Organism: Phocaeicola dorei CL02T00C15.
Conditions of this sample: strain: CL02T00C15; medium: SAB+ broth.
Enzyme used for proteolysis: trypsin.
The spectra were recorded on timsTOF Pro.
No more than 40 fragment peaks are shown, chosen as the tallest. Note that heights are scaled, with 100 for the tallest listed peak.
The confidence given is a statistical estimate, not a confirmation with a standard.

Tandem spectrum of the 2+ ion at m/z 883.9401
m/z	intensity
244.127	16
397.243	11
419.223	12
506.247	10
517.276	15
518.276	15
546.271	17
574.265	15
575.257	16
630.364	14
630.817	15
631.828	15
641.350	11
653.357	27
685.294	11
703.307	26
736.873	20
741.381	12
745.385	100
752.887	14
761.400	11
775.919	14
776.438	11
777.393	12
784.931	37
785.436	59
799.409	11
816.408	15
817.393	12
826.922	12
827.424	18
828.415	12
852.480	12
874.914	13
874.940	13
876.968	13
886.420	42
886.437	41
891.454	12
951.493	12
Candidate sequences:
1) GGYPQAEITGYINEVR (90%)
Molecular formula: C78H119N21O26; Calculated monoisotopic mass: 1765.8635 Da; Mass error: +1.2 ppm; Explained intensity: 35%; Bond coverage: 7 of 15; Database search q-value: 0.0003; Observed mass: 1765.866 Da
What each peak is: {"517.276": "y4", "630.364": "y5", "951.493": "y8", "745.385": "y13²⁺", "826.922": "y14²⁺", "574.265": "b6", "703.307": "b7", "736.873": "y13-NH3²⁺", "685.294": "b7-H2O", "546.271": "a6", "874.940": "precursor-H2O²⁺", "827.424": "y14²⁺ M+1"}